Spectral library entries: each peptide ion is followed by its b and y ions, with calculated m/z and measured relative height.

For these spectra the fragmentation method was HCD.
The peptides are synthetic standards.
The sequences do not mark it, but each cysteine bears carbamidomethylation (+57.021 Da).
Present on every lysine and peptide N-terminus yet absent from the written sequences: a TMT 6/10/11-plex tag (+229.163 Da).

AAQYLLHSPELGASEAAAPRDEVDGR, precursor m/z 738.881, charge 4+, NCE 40
175.1190 <12%> = y1 | 232.1404 <100%> = y2 | 301.2073 <5%> = b1 | 347.1674 <8%> = y3 | 372.2444 <9%> = b2
446.2358 <6%> = y4 | 500.3030 <43%> = b3 | 507.7518 <1%> = y9^2 | 513.8004 <7%> = b7^2 | 557.3163 <9%> = b8^2
575.2784 <12%> = y5 | 578.7889 <10%> = y11^2 | 605.8427 <1%> = b9^2 | 643.3102 <1%> = y12^2 | 663.3663 <79%> = b4
670.3640 <4%> = b10^2 | 686.8262 <2%> = y13^2 | 690.3053 <4%> = y6 | 722.3448 <2%> = y14^2 | 726.9061 <1%> = b11^2
750.8555 <12%> = y15^2 | 776.4504 <87%> = b5 | 790.9354 <2%> = b13^2 | 807.3975 <18%> = y16^2 | 871.9188 <9%> = y17^2
889.5345 <67%> = b6 | 920.4452 <46%> = y18^2 | 963.9612 <20%> = y19^2 | 1014.4963 <2%> = y9 | 1026.5934 <3%> = b7
1032.4907 <4%> = y20^2 | 1113.6254 <2%> = b8

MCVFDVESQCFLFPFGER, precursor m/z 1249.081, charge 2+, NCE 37
175.1190 <26%> = y1 | 361.2107 <44%> = b1 | 521.2413 <75%> = b2 | 605.3042 <60%> = y5 | 620.3098 <34%> = b3
752.3726 <21%> = y6 | 767.3782 <20%> = b4 | 865.4567 <11%> = y7 | 882.4051 <100%> = b5 | 981.4735 <24%> = b6
1012.5251 <7%> = y8 | 1110.5161 <24%> = b7 | 1172.5558 <6%> = y9 | 1197.5481 <7%> = b8 | 1300.6143 <3%> = y10
1325.6067 <5%> = b9 | 1387.6464 <17%> = y11 | 1516.6890 <7%> = y12 | 1615.7573 <11%> = y13

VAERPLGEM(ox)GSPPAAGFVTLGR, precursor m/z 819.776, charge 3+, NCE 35
175.1190 <27%> = y1 | 232.1404 <6%> = y2 | 329.2386 <12%> = b1 | 343.2133 <17%> = b4^2 | 345.2245 <4%> = y3
400.2757 <7%> = b2 | 446.2722 <9%> = y4 | 448.2818 <2%> = b6^2 | 476.7925 <5%> = b7^2 | 494.7823 <21%> = y10^2
529.3184 <15%> = b3 | 541.3138 <27%> = b8^2 | 543.3087 <100%> = y11^2 | 545.3406 <7%> = y5 | 614.8315 <5%> = b9^2
615.3355 <2%> = y13^2 | 685.4194 <5%> = b4 | 686.8583 <28%> = b11^2 | 692.4090 <7%> = y6 | 735.3846 <6%> = b12^2
749.4304 <23%> = y7 | 854.9481 <10%> = b15^2 | 883.4589 <33%> = b16^2 | 891.5047 <22%> = y9 | 895.5563 <3%> = b6
956.9930 <12%> = b17^2 | 965.0042 <4%> = y19^2 | 988.5574 <75%> = y10 | 1006.5273 <6%> = b18^2 | 1065.0441 <8%> = y21^2
1081.6204 <7%> = b8 | 1085.6102 <91%> = y11 | 1142.1039 <6%> = b21^2 | 1172.6422 <8%> = y12 | 1229.6637 <20%> = y13
1285.6772 <3%> = b10 | 1372.7092 <9%> = b11 | 1376.6991 <4%> = y14 | 1708.8889 <7%> = b15

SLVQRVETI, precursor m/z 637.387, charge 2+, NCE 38
132.1019 <14%> = y1 | 233.1496 <32%> = y2 | 317.2022 <40%> = b1 | 362.1922 <4%> = y3 | 407.2608 <56%> = b5^2
430.2863 <50%> = b2 | 456.7950 <8%> = b6^2 | 521.3163 <80%> = b7^2 | 529.3547 <100%> = b3 | 571.8402 <40%> = b8^2
617.3617 <10%> = y5 | 657.4133 <34%> = b4 | 745.4203 <14%> = y6 | 844.4887 <26%> = y7 | 957.5728 <22%> = y8

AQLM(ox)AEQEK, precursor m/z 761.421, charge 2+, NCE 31
301.2073 <69%> = b1 | 376.2757 <100%> = y1 | 429.2659 <79%> = b2 | 505.3183 <30%> = y2 | 542.3500 <61%> = b3
633.3769 <66%> = y3 | 689.3854 <31%> = b4 | 760.4225 <27%> = b5 | 762.4195 <46%> = y4 | 833.4566 <76%> = y5
889.4651 <37%> = b6 | 980.4920 <36%> = y6 | 1017.5236 <11%> = b7 | 1093.5760 <26%> = y7 | 1146.5663 <35%> = b8
1221.6346 <28%> = y8

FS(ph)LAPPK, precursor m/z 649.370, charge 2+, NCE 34
376.2757 <31%> = y1 | 377.2386 <20%> = b1 | 473.3285 <15%> = y2 | 544.2370 <6%> = b2 | 570.3813 <100%> = y3
641.4184 <22%> = y4 | 657.3210 <5%> = b3 | 728.3582 <22%> = b4 | 754.5024 <7%> = y5

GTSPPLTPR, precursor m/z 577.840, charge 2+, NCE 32
175.1190 <19%> = y1 | 272.1717 <27%> = y2 | 287.1917 <11%> = b1 | 373.2194 <6%> = y3 | 388.2393 <20%> = b2
475.2714 <61%> = b3 | 572.3242 <7%> = b4 | 583.3562 <8%> = y5 | 680.4090 <56%> = y6 | 767.4410 <27%> = y7
782.4610 <66%> = b6 | 868.4887 <20%> = y8 | 883.5087 <100%> = b7

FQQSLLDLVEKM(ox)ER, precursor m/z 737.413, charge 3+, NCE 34
175.1190 <43%> = y1 | 377.2386 <29%> = b1 | 404.7310 <29%> = y4^2 | 505.2972 <14%> = b2 | 575.3286 <100%> = y7^2
633.3558 <14%> = b3 | 720.3878 <14%> = b4 | 833.4719 <14%> = b5 | 1061.5829 <43%> = b7

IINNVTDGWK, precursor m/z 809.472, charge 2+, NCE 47
343.2543 <100%> = b1 | 376.2757 <39%> = y1 | 456.3383 <29%> = b2 | 562.3550 <7%> = y2 | 570.3813 <26%> = b3
619.3765 <30%> = y3 | 684.4242 <22%> = b4 | 734.4034 <4%> = y4 | 783.4926 <3%> = b5 | 835.4511 <5%> = y5
934.5195 <1%> = y6 | 999.5672 <2%> = b7

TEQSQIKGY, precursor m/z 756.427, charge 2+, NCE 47
331.2179 <63%> = b1 | 460.2605 <100%> = b2 | 588.3190 <74%> = b3 | 596.3605 <41%> = y3 | 675.3511 <66%> = b4
709.4446 <16%> = y4 | 803.4097 <74%> = b5 | 916.4937 <16%> = b6 | 924.5352 <5%> = y6

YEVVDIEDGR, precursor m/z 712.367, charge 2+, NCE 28
175.1190 <4%> = y1 | 232.1404 <100%> = y2 | 347.1674 <15%> = y3 | 393.2336 <9%> = b1 | 476.2100 <2%> = y4
522.2761 <12%> = b2 | 589.2940 <56%> = y5 | 621.3445 <11%> = b3 | 720.4130 <9%> = b4 | 803.3893 <5%> = y7
835.4399 <58%> = b5 | 902.4578 <8%> = y8 | 948.5240 <7%> = b6 | 1031.5004 <5%> = y9 | 1077.5665 <10%> = b7
1192.5935 <43%> = b8 | 1249.6150 <3%> = b9

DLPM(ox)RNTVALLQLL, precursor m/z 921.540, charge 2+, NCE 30
132.1019 <6%> = y1 | 245.1860 <7%> = y2 | 345.1971 <30%> = b1 | 373.2445 <9%> = y3 | 458.2812 <16%> = b2
486.3286 <3%> = y4 | 586.8184 <7%> = b8^2 | 622.3370 <10%> = b9^2 | 678.8790 <34%> = b10^2 | 735.4210 <36%> = b11^2
799.4503 <100%> = b12^2 | 855.9923 <56%> = b13^2 | 1243.6666 <4%> = b9 | 1356.7507 <6%> = b10 | 1384.7981 <4%> = y12
1469.8347 <7%> = b11